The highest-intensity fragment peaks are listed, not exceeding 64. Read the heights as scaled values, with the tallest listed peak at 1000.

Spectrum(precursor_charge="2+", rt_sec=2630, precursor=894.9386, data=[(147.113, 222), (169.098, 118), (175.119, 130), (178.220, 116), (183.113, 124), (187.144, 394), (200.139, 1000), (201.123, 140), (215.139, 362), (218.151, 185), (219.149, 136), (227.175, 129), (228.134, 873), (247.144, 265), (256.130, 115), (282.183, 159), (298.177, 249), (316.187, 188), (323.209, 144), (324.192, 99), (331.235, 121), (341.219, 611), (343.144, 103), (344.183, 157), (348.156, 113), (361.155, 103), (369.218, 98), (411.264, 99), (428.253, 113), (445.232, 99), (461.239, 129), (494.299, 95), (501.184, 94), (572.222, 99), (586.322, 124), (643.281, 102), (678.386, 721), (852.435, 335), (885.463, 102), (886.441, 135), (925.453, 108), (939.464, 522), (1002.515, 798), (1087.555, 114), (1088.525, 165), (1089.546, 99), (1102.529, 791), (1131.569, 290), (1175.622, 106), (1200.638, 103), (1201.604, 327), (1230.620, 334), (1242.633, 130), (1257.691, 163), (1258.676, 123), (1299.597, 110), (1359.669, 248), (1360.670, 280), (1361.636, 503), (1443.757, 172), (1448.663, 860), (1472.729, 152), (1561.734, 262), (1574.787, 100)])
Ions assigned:
y(1) +K	147.11
y(2) +A	218.15
y(3) +I	331.24
y(4) +Y	494.30
y(6) +PS	678.39
y(7) +C[+71.0371]	852.44
y(8) +S	939.46
y(9) +Y	1102.53
y(10) +V	1201.60
y(11) +C[+57.0215]	1361.64
y(12) +S	1448.66
y(13) +L	1561.73
b(2) +NL	228.13
b(3) +L	341.22
b(4) +S	428.25
y(2)-NH3	201.12
b(3)-H2O	323.21
b(3)-NH3	324.19
a(2)	200.14
internal LL	227.18
internal LSC[+57.0215]-H2O	343.14
internal PSY	348.16
internal LSC[+57.0215]	361.16
internal PSYI	461.24
Possible peptides:
1. NLLSC[+57.0215]VYSC[+71.0371]PSYIAK - fairly confident
Calculated mass: 1787.8586 Da; Share of listed intensity explained: 55%; Bonds covered: 12 of 14; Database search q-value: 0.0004; From protein: HEAT repeat-containing protein 1 (HEATR1, Q9H583); Location: 1002-1016; Residues whose order the peaks leave open: N1-L2, P10-S11

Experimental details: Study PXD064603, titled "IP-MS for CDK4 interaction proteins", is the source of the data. Biological source: Homo sapiens. Sample details: strain: HEK-293T; material: cells; genotype: Flag-CDK4 overexpression; treatment: anti-Flag immunoprecipitation; time: 48 h after transfection; extract: Flag M2-agarose pull-down, SDS-PAGE. The enzyme used for digestion was trypsin. The fragmentation method was HCD, and the measurements were made on Orbitrap Fusion Lumos.